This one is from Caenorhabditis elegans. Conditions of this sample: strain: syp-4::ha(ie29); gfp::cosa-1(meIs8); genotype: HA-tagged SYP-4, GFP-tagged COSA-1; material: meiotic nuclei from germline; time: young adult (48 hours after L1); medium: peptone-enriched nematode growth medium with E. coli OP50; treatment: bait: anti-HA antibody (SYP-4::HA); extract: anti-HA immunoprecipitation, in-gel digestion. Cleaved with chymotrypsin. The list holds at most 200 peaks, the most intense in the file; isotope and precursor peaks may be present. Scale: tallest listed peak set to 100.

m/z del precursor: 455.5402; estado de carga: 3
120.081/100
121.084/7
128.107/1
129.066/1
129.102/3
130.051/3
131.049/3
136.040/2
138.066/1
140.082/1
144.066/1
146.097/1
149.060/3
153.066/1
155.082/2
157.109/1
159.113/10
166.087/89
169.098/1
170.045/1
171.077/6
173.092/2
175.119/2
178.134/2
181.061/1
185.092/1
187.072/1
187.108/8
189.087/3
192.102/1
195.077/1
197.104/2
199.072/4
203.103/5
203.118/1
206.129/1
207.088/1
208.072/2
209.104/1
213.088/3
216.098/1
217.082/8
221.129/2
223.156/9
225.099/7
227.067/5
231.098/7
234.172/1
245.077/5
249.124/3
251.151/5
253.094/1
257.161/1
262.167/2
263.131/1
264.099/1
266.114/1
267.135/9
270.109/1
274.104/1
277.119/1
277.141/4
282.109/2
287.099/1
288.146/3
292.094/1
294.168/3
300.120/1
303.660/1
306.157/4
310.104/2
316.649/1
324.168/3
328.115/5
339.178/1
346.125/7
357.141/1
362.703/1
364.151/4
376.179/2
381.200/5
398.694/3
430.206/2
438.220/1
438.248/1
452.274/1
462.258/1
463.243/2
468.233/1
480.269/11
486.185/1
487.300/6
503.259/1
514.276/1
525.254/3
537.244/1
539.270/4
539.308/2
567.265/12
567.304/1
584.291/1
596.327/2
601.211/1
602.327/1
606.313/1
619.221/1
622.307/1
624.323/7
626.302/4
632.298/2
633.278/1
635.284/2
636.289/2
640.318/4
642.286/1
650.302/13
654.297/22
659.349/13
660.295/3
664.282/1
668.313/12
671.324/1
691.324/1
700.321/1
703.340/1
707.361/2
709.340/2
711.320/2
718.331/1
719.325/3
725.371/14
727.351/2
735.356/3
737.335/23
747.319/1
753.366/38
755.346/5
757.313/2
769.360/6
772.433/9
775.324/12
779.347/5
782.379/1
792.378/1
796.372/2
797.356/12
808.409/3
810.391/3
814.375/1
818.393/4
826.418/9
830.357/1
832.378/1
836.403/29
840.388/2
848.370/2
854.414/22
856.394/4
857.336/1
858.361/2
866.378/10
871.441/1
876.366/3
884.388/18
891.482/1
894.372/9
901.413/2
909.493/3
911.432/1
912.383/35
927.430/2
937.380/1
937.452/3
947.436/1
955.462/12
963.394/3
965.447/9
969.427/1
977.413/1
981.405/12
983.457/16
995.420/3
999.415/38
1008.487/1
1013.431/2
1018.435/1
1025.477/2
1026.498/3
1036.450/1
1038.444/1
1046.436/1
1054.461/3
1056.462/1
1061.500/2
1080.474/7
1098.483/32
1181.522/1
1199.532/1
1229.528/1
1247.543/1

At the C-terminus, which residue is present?
The residue is phenylalanine (F).

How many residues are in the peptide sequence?
The peptide has 12 residues.

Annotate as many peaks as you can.
m/z 166.087: y1 +F
m/z 267.135: y2 +T
m/z 633.278: y11(2+)
m/z 187.108: b2 +VS
m/z 324.168: b3 +H
m/z 480.269: b4 +R
m/z 567.304: b5 +S
m/z 624.323: b6 +G
m/z 753.366: b7 +E
m/z 854.414: b8 +T
m/z 983.457: b9 +E
m/z 1098.483: b10 +D
m/z 1199.532: b11 +T
m/z 249.124: y2-H2O
m/z 364.151: y3-H2O
m/z 1247.543: y11-H2O
m/z 169.098: b2-H2O
m/z 306.157: b3-H2O
m/z 462.258: b4-H2O
m/z 463.243: b4-NH3
m/z 606.313: b6-H2O
m/z 303.660: b6-H2O(2+)
m/z 735.356: b7-H2O
m/z 836.403: b8-H2O
m/z 965.447: b9-H2O
m/z 1080.474: b10-H2O
m/z 1181.522: b11-H2O
m/z 159.113: a2
m/z 452.274: a4
m/z 539.308: a5
m/z 596.327: a6
m/z 725.371: a7
m/z 826.418: a8
m/z 955.462: a9
m/z 187.072: GE internal
m/z 189.087: DT-CO internal
m/z 197.104: SH-CO internal
m/z 199.072: DT-H2O internal
m/z 203.103: ET-CO internal
m/z 207.088: SH-H2O internal
m/z 213.088: ET-H2O internal
m/z 217.082: DT internal
m/z 225.099: SH internal
m/z 227.067: ED-H2O internal
m/z 231.098: ET internal
m/z 245.077: ED internal
m/z 274.104: SGE internal
m/z 294.168: HR internal
m/z 328.115: TED-H2O internal
m/z 346.125: TED internal
m/z 381.200: SHR internal
m/z 430.206: RSGE internal
m/z 438.220: HRSG internal
m/z 468.233: SHRS internal
m/z 120.081: imm(F)
m/z 121.084: imm(F) iso1

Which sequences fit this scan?
VSHRSGETEDTF
Posterior probability: 99%
Also possible: n/a

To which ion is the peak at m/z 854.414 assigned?
Ion: b8. m/z: 854.414. Corresponds to the first 8 residues (VSHRSGET), charge 1+.

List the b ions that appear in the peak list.
b2, b3, b4, b5, b6, b7, b8, b9, b10 and b11.